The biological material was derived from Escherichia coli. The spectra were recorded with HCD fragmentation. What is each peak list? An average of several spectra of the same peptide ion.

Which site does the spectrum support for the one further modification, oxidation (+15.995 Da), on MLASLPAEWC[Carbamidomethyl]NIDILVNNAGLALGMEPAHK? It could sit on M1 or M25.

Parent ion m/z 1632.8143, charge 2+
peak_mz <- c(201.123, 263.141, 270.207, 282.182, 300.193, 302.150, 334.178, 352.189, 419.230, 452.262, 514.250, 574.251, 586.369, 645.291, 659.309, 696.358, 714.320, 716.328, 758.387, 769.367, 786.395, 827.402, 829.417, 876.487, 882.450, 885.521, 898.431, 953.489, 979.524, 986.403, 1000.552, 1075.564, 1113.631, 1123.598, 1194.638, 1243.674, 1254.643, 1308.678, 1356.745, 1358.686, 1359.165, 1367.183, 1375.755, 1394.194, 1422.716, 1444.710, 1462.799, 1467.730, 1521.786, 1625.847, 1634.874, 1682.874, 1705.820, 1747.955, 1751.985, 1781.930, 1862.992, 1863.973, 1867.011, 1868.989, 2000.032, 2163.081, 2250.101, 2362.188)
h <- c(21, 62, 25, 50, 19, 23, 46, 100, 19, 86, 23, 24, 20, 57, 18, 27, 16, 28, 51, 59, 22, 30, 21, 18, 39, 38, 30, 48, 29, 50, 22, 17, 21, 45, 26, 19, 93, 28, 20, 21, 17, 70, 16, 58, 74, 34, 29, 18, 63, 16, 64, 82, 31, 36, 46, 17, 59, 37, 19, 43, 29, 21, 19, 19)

The site that agrees with y25++ at 1367.183, y15 at 1521.786 and y16 at 1634.874 is M1 and not M25. Site: M1. Peptide: M[Oxidation]LASLPAEWC[Carbamidomethyl]NIDILVNNAGLALGMEPAHK.

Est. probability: 99%
Ions assigned:
y4 452.262
y14 1422.716
y25++ 1367.183
y16 1634.874
y15 1521.786
y7 769.367
y18 1862.992
internal LPA 282.182
y9 953.489
y11 1123.598
y8 882.450
y18 isotope 1863.973
y17 1747.955
y19-H2O++ 979.524
y13 1308.678
y12 1194.638
internal WC[Carbamidomethyl]NI 574.251
internal LGM 302.150
b8 829.417